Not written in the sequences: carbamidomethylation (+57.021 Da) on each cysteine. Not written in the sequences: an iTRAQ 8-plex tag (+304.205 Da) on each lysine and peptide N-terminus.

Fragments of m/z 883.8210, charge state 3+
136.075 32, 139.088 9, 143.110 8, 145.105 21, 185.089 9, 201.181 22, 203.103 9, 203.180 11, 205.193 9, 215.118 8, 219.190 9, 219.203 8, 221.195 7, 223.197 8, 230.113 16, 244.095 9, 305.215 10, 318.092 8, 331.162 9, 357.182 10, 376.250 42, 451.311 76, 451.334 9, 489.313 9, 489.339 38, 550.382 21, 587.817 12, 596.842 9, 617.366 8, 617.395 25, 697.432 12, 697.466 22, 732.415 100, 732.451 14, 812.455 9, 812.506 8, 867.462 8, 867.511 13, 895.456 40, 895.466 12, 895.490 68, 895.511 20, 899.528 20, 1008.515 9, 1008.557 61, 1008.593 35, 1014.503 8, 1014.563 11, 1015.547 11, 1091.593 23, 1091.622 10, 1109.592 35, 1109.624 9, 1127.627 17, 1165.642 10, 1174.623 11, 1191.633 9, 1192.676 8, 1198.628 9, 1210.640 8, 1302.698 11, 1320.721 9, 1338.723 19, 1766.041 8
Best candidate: AIQDYLTTQLALDSDFVK, 99%
Chemical formula: C106[13C]14H193N27[15N]2O37 | Error: -4.2 ppm | Matched intensity: 58% | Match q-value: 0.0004
Peak identities:
136.08: Y immonium
203.10: int TT
230.11: int TQ
244.10: int QD
305.22: cleaved tag
318.09: int DSD
331.16: int TTQ
376.25: b1
451.31: y1
489.34: b2
550.38: y2
617.40: b3
697.47: y3
732.42: b4
812.46: y12-H2O^2
895.49: b5
899.53: y5
1008.52: y15-NH3^2
1008.56: b6
1091.59: b7-H2O
1109.62: b7
1127.63: y7
1210.64: b8
1320.72: b9-H2O
1338.72: b9

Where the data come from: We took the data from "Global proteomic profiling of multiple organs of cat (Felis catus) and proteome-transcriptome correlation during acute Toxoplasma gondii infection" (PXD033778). Taxonomy: Felis catus. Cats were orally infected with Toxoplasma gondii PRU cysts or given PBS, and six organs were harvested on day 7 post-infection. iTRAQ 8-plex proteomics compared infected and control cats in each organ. Sample details: time: 7 days post-infection. The sample was digested using trypsin. Acquired on TripleTOF 5600.